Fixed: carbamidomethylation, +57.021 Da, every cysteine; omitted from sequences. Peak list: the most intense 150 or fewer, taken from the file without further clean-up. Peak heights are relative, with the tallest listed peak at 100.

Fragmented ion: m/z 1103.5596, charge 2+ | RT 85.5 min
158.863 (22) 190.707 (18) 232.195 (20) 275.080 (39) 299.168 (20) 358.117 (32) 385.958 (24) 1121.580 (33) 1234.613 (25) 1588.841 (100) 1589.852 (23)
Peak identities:
| m/z | ion |
|---|---|
| 1121.580 | y11 |
| 1588.841 | y16 |
| 275.080 | b2 |
| 358.117 | b3-H2O |
| 1589.852 | y16 isotope |
Proposed sequence: NCTIEPGSLISFGVEIADGVK
Match confidence: 60%
Precursor neutral mass: 2205.105 Da

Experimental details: Organism(s): Aspergillus brasiliensis CBS 101740. Peptides were generated by digestion with trypsin. The data come from Q Exactive HF.